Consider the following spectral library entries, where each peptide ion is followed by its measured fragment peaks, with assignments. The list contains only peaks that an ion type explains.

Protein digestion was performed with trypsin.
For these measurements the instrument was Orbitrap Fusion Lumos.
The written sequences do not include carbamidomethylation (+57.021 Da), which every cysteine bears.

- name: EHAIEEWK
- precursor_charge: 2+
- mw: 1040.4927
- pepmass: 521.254
m/z,Abund,ion
110.071,0.168,imm H
129.102,0.214,y1-H2O+
130.086,0.190,y1-NH3+
147.113,0.328,y1+
159.091,0.328,imm W
249.098,0.760,b2-H2O+
267.108,0.622,b2+
320.135,0.490,b3-H2O+
333.191,0.760,y2+
338.145,0.357,b3+
433.219,0.180,b4-H2O+
444.222,0.175,y3-H2O+
512.246,0.264,parent-H2O++
562.263,0.210,b5-H2O+
580.270,0.176,b5+
591.276,0.284,y4+
691.303,0.171,b6-H2O+
704.357,0.380,y5+
709.312,0.172,b6+
775.397,1.000,y6+
912.455,0.437,y7+
Match confidence: confident

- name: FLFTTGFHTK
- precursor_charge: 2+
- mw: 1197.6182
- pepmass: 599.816
m/z,Abund,ion
110.071,0.073,imm H
120.081,0.979,imm F
129.102,0.039,y1-H2O+
147.113,0.033,y1+
221.128,0.072,internal-FT-CO
231.113,0.024,internal-FT-H2O
233.164,1.000,a2+
239.113,0.067,internal-HT
248.160,0.058,y2+
249.123,0.050,internal-FT
261.159,0.411,b2+
342.155,0.029,internal-GFH
367.208,0.102,y3-H2O+
385.220,0.205,y3+
443.204,0.063,internal-TGFH
460.735,0.027,y8-H2O++
469.741,0.025,y8++
532.287,0.040,y4+
589.309,0.169,y5+
672.346,0.092,y6-H2O+
690.356,0.261,y6+
773.393,0.079,y7-H2O+
791.401,0.503,y7+
920.462,0.248,y8-H2O+
938.472,0.799,y8+
1033.537,0.043,y9-H2O+
1051.556,0.080,y9+
Match confidence: confident

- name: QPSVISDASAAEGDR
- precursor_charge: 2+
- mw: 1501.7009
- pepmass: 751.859
m/z,Abund,ion
158.092,0.020,y1-NH3+
159.113,0.255,internal-SV-CO
175.119,0.180,y1+
187.107,0.033,internal-SV
198.123,0.021,a2+
208.108,0.292,b2-H2O+
209.091,0.064,b2-NH3+
226.117,0.021,b2+
266.149,0.017,internal-PSV-H2O
284.161,0.015,internal-PSV
295.140,0.043,b3-H2O+
296.122,0.085,b3-NH3+
313.149,0.017,b3+
330.141,0.019,y3-NH3+
347.166,0.125,y3+
394.209,0.056,b4-H2O+
395.191,0.271,b4-NH3+
476.208,0.036,y4+
507.294,0.025,b5-H2O+
508.273,0.054,b5-NH3+
530.214,0.018,y5-NH3+
547.246,0.058,y5+
595.302,0.020,b6-NH3+
618.284,0.084,y6+
705.313,0.141,y7+
709.347,0.058,b7-H2O+
776.351,0.403,y8+
891.376,0.242,y9+
938.452,0.015,b10-H2O+
960.390,0.073,y10-H2O+
978.409,1.000,y10+
1009.485,0.031,b11-H2O+
1073.476,0.036,y11-H2O+
1091.493,0.531,y11+
1138.538,0.016,b12-H2O+
1190.562,0.076,y12+
1259.588,0.035,y13-H2O+
1277.593,0.311,y13+
1310.579,0.039,b14-H2O+
Match confidence: confident

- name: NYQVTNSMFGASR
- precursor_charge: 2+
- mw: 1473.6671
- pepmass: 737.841
m/z,Abund,ion
101.071,0.308,imm Q
120.081,0.112,imm F
129.066,0.076,internal-GA
136.075,0.249,imm Y
175.119,0.232,y1+
200.139,0.109,internal-QV-CO
202.081,0.063,internal-NS
228.133,0.059,internal-QV
250.118,0.706,a2+
261.087,0.057,b2-NH3+
262.150,0.084,y2+
278.113,0.242,b2+
292.129,0.128,internal-YQ
333.188,0.039,y3+
373.185,0.040,y4-NH3+
388.162,0.076,b3-H2O+
389.144,0.135,b3-NH3+
390.208,0.194,y4+
406.171,0.648,b3+
435.201,0.093,y8++
505.244,0.042,b4+
520.253,0.052,y5-NH3+
537.277,0.260,y5+
590.778,0.051,y11-NH3++
668.311,0.128,y6+
755.349,0.301,y7+
852.368,0.070,y8-NH3+
869.393,0.422,y8+
1051.499,0.056,y10-H2O+
1052.488,0.086,y10-NH3+
1069.507,1.000,y10+
1180.545,0.170,y11-NH3+
1197.567,0.505,y11+
Match confidence: confident